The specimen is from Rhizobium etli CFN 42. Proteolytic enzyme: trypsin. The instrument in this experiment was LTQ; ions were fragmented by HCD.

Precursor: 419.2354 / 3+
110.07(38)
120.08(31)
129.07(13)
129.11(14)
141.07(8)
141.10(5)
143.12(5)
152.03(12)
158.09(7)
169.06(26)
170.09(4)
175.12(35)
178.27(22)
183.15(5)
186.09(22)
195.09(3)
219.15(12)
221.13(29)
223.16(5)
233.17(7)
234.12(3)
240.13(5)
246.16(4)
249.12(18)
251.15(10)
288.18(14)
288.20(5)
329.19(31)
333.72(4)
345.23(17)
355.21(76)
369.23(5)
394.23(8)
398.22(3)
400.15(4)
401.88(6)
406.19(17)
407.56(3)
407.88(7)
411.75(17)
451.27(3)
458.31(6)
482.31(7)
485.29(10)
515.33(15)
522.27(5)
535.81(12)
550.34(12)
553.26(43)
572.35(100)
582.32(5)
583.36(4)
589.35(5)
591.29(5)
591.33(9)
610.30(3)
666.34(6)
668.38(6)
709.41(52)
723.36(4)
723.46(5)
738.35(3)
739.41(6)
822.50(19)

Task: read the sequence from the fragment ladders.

Neutral mass 1254.684 Da (precursor m/z 419.2354, 3+).

y series, C-terminal residue first, counted from water plus a proton (19.018):
y1 175.12: +156.10 = R
y2 288.20: +113.08 = L/I
y3 345.23: +57.03 = G
y4 458.31: +113.08 = L/I
y5 515.33: +57.02 = G
y6 572.35: +57.02 = G
y7 709.41: +137.06 = H
y8 822.50: +113.09 = L/I
Last y -> MH+ (whole peptide): 433.19 = an open gap

That gives (433.19 Da)LHGGLGLR; these steps do not settle the rest. Any L could be I.

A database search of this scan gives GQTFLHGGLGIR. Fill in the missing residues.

Gap 433.19 -> GQTF (433.196)
Total: 1254.683 Da calculated, 1254.684 Da from the precursor.

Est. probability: 99%
Interpreted peaks:
mz,ion
110.07,imm. H
120.08,imm. F
158.09,a2
169.06,b2-NH3
175.12,y1
186.09,b2
195.09,HG internal
221.13,TF-CO internal
223.16,LH-CO internal
249.12,TF internal
251.15,LH internal
288.20,y2
345.23,y3
355.21,y7(2+)
398.22,FLH internal
411.75,y8(2+)
458.31,y4
485.29,y9(2+)
515.33,y5
535.81,y10(2+)
572.35,y6
591.33,y11-NH3(2+)
666.34,b6-H2O
709.41,y7
723.36,b7-H2O
822.50,y8